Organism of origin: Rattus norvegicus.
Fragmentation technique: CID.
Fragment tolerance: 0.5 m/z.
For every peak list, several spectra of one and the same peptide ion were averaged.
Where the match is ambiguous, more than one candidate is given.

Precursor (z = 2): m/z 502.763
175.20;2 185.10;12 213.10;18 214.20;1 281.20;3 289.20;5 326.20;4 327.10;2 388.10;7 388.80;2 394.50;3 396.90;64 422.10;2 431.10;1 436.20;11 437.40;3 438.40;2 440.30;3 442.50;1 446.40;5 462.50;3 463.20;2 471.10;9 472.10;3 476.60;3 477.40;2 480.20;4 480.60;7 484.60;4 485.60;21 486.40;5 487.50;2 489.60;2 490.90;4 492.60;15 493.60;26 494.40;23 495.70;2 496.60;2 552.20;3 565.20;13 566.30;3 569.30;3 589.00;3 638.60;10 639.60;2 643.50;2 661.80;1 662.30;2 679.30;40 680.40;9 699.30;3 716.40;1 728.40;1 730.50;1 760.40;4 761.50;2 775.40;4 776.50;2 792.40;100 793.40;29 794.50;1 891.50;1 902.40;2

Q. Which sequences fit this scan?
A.
  LVLNEM(ox)NR (very high)

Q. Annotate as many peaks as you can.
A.
ion	m/z
y1+	175.20
y2+	289.20
y3+	436.20
y4+	565.20
y5+	679.30
y6+	792.40
y6++	396.90
y7++	446.40
b2+	213.10
b3+	326.20
b4+	440.30
b5+	569.30
b6+	716.40
y6-NH3+	775.40
b6-NH3+	699.30
a2+	185.10
precursor-H2O++	493.60
y3+ 13C	437.40
y4+ 13C	566.30
y5+ 13C	680.40
y6-NH3+ 13C	776.50
y6+ 13C	793.40

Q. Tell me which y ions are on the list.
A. y1, y2, y3, y4, y5, y6 and y7.